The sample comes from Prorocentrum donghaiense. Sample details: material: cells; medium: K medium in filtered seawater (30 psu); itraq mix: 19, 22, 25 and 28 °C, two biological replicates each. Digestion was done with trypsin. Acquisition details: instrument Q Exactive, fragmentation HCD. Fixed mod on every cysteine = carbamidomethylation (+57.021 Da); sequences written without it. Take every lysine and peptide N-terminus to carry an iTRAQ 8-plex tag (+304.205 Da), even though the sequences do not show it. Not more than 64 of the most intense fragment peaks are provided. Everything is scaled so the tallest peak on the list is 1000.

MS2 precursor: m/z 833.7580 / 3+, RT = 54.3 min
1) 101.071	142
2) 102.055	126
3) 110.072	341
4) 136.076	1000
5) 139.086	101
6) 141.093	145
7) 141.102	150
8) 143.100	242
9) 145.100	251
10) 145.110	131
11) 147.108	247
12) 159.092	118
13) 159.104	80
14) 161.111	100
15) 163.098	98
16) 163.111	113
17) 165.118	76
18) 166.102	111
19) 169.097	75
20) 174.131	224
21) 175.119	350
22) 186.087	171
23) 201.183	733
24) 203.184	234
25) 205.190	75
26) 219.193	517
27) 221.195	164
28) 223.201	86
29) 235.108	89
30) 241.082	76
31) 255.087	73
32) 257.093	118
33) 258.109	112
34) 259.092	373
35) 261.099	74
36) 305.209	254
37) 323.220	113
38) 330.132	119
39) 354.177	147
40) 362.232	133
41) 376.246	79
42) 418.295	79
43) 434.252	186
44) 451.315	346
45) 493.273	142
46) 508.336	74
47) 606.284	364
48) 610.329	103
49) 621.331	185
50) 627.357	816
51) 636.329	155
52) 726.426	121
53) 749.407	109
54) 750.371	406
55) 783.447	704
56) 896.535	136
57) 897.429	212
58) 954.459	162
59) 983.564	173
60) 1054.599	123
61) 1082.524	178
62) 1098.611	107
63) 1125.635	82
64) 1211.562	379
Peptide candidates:
  GMQEFGQEYAASLGVPAGQVR (0.99)
Intensity explained: 48% | Bonds covered: 16 of 20 | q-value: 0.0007 | Order not shown by the fragments: P16-V20
Fragment assignments: imm(Q) = 101.071, imm(E) = 102.055, imm(Y) = 136.076, int(PA-CO) = 141.102, int(PA) = 169.097, y1 = 175.119, int(GQ) = 186.087, int(YA) = 235.108, int(QE) = 258.109, int(PAGQ) = 354.177, b1 = 362.232, b2 = 493.273, y6-NH3 = 610.329, b3 = 621.331, y6 = 627.357, y7 = 726.426, b4 = 750.371, y8 = 783.447, y9 = 896.535, b5 = 897.429, b6 = 954.459, y10 = 983.564, y11 = 1054.599, b7 = 1082.524, y12 = 1125.635, b8 = 1211.562